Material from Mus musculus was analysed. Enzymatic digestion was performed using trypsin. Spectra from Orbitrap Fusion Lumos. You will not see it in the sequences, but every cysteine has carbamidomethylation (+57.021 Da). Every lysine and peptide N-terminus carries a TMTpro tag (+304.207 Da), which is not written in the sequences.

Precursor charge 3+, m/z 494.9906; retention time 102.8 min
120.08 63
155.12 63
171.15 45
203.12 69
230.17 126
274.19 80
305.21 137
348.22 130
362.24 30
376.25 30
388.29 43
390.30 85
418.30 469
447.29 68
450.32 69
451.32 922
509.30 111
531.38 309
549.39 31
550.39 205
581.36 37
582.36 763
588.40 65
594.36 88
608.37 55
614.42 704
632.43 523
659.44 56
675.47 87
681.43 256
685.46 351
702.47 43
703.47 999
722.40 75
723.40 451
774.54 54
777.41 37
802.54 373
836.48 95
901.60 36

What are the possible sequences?
* LITAVVMK, high

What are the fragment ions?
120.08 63 unknown
155.12 63 unknown
171.15 45 unknown
203.12 69 unknown
230.17 126 unknown
274.19 80 unknown
305.21 137 whole tag
348.22 130 unknown
362.24 30 unknown
376.25 30 unknown
388.29 43 unknown
390.30 85 a1
418.30 469 b1
447.29 68 unknown
450.32 69 unknown
451.32 922 y1
509.30 111 unknown
531.38 309 b2
549.39 31 unknown
550.39 205 unknown
581.36 37 unknown
582.36 763 y2
588.40 65 unknown
594.36 88 unknown
608.37 55 unknown
614.42 704 b3-H2O
632.43 523 b3
659.44 56 unknown
675.47 87 a4
681.43 256 y3
685.46 351 b4-H2O
702.47 43 unknown
703.47 999 b4
722.40 75 unknown
723.40 451 unknown
774.54 54 a5
777.41 37 unknown
802.54 373 b5
836.48 95 unknown
901.60 36 b6

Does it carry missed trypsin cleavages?
There are none.

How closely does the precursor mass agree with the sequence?
Against the calculated m/z of 494.9906, the error is -0.1 ppm.